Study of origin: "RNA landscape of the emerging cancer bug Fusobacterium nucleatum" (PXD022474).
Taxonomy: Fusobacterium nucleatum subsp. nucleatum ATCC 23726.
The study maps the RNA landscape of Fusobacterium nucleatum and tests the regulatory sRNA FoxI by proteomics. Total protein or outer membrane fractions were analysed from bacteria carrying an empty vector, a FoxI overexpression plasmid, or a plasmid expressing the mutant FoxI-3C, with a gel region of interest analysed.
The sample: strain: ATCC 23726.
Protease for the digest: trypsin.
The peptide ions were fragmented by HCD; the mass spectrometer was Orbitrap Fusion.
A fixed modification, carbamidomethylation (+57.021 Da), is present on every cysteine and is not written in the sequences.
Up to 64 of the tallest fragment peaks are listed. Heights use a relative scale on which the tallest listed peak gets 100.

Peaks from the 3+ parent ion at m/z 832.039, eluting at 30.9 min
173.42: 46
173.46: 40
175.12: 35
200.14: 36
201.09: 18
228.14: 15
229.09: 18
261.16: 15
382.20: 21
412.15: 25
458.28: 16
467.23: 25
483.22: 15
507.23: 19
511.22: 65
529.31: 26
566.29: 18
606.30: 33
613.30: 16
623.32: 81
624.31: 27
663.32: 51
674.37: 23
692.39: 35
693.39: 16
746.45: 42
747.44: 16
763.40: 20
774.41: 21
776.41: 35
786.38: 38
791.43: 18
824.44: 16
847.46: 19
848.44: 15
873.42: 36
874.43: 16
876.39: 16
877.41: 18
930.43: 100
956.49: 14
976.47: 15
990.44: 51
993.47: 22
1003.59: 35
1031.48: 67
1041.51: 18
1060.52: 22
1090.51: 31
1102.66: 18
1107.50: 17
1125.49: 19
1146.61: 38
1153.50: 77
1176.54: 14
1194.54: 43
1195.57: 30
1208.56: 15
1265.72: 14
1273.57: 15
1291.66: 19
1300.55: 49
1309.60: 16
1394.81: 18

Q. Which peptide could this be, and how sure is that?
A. (-17.03)-QGENVVEHNYFYTGSYGVYER (confident, 99%)

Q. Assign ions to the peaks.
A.
175.12  y1
412.15  b4
467.23  y3
483.22  a5
507.23  y9-H2O^2
511.22  b5
566.29  y4
623.32  y5
786.38  y6
873.42  y7
876.39  b8
930.43  y8
990.44  b9
1031.48  y9
1153.50  b10
1176.54  y10-H2O
1194.54  y10
1300.55  b11

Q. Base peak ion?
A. That's y8 at m/z 930.43, in other words the last 8 residues (GSYGVYER), charge 1+.

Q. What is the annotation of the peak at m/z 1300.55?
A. The peak at m/z 1300.55 is the ion b11, which here means the first 11 residues (QGENVVEHNYF), charge 1+.

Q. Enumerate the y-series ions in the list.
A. y1, y3, y4, y5, y6, y7, y8, y9 and y10.